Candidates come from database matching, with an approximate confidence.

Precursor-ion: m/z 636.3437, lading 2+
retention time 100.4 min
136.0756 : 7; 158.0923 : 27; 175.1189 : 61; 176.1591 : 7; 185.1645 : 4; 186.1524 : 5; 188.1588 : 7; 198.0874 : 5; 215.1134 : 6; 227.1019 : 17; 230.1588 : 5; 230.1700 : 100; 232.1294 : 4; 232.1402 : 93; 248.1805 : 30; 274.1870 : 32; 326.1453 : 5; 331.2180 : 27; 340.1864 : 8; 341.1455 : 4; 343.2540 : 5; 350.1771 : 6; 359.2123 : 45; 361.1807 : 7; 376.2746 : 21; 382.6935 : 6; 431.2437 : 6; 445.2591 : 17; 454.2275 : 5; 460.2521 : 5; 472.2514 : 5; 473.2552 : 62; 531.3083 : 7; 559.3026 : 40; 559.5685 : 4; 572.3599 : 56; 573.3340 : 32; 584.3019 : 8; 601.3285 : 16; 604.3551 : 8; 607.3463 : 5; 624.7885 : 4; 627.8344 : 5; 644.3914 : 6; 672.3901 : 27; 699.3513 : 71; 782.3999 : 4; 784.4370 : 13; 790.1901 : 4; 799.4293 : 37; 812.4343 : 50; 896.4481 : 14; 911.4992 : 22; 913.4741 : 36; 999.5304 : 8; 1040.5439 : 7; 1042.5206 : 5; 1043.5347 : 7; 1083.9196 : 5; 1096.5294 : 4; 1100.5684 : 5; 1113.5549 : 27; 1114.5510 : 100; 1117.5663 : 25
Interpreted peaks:
y1: 175.1189
y2: 232.1402
y3: 361.1807
y4: 460.2521
y5: 573.3340
y7: 799.4293
y8: 913.4741
b1: 359.2123
b2: 473.2552
b4: 699.3513
b5: 812.4343
b6: 911.4992
b7: 1040.5439
y1-NH3: 158.0923
y2-NH3: 215.1134
y7-NH3: 782.3999
y8-NH3: 896.4481
a1: 331.2180
a2: 445.2591
a5: 784.4370
prec-NH3 2+: 627.8344
int(PE): 227.1019
int(PEL): 340.1864
int(NPE): 341.1455
int(NPEL): 454.2275
whole tag: 230.1700
Rank 1: [TMT6plex]-ENPELVEGR 99%
PTMs: a TMT 6/10/11-plex tag on the N-terminus
Theoretical neutral mass: 1270.6720 Da
Mass error: +0.6 ppm
Explained intensity: 59%
Cleavages seen: 7 of 8
Protein match: Transmembrane protein 54 (TMEM54, Q969K7)
Precursor neutral mass: 1270.673 Da

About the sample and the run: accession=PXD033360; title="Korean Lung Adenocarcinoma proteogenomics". Sampled organism(s): Homo sapiens. Sample details: material: lung tissue; clinical group: never-smoker lung adenocarcinoma without EGFR or ALK alteration; extract: tryptic peptides, high-pH reversed-phase fraction, global proteome; fraction: 23. Protease for the digest: trypsin. Setup: Q Exactive, HCD.